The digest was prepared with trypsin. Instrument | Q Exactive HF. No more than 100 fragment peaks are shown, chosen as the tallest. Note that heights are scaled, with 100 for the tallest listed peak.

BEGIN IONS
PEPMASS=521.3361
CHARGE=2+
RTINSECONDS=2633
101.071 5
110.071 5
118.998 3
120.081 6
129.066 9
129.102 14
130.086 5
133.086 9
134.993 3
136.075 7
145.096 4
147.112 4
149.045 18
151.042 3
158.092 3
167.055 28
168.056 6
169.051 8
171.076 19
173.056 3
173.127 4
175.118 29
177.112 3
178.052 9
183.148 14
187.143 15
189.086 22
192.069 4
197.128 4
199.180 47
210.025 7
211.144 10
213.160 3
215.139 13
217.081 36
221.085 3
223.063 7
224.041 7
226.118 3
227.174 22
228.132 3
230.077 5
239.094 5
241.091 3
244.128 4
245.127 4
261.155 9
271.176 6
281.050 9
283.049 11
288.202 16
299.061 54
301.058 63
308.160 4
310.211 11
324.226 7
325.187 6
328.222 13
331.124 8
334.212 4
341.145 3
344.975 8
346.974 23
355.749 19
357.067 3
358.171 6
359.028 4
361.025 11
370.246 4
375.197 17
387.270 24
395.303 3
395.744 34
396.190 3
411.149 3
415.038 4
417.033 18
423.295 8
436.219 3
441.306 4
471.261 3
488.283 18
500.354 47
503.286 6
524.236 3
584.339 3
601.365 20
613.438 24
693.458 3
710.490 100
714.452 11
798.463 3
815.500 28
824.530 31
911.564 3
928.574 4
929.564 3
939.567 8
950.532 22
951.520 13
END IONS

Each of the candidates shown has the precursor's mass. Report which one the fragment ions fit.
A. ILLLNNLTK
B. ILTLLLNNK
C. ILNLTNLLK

ILTLLLNNK, choice B. The b and y ions that match come to 4 for A, 11 for B and 4 for C.

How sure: 0.99
Assignments:
- 129.102: y1-H2O
- 130.086: y1-NH3
- 147.112: y1
- 199.180: a2
- 227.174: b2
- 244.128: y2-NH3
- 261.155: y2
- 310.211: b3-H2O
- 328.222: b3
- 358.171: y3-NH3
- 375.197: y3
- 423.295: b4-H2O
- 441.306: b4
- 471.261: y4-NH3
- 488.283: y4
- 584.339: y5-NH3
- 601.365: y5
- 714.452: y6
- 798.463: y7-NH3
- 815.500: y7
- 911.564: y8-NH3
- 928.574: y8
Probable second peptide in the scan: TDNPLLVLR [z=2] - y1 175.118, b2 217.081, y2 288.202, b3 331.124, y3 387.270, y4 500.354, y5 613.438, y6 710.490, y7 824.530